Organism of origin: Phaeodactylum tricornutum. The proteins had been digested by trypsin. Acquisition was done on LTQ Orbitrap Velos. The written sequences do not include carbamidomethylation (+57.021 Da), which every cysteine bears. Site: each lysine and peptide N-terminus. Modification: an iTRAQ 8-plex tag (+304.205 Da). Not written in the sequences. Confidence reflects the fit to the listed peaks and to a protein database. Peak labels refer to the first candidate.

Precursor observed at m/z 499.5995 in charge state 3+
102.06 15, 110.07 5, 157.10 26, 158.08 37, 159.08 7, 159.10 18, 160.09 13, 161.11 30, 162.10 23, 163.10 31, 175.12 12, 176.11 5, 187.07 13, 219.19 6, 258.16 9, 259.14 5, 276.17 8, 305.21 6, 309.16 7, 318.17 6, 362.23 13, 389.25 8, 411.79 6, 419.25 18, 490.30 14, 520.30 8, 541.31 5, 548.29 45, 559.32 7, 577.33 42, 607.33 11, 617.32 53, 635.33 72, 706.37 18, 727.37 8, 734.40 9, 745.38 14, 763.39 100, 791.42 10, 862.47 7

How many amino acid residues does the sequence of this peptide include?
Residues: 12.

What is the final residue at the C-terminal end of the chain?
Arginine (R)

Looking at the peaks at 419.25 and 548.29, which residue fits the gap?
The observed gap, 129.04, agrees with the residue mass of glutamate (E), 129.04.

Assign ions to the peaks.
175.12 = y1 | 276.17 = y2 | 389.25 = y3 | 490.30 = y4 | 577.33 = y5 | 706.37 = y6 | 763.39 = y7 | 862.47 = y8 | 362.23 = b1 | 419.25 = b2 | 548.29 = b3 | 635.33 = b4 | 734.40 = b5 | 791.42 = b6 | 258.16 = y2-H2O | 259.14 = y2-NH3 | 559.32 = y5-H2O | 745.38 = y7-H2O | 617.32 = b4-H2O | 520.30 = a3 | 607.33 = a4 | 157.10 = internal VG | 159.08 = internal GE-CO | 187.07 = internal GE | 102.06 = E immonium | 305.21 = intact tag

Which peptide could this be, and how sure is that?
GGESVGQ[Deamidated]STLTR 99%

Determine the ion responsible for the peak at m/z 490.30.
m/z 490.30 is identified as y4, representing the last 4 residues (TLTR), charge 1+.

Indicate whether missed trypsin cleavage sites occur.
None were missed.

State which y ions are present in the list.
y1, y2, y3, y4, y5, y6, y7 and y8.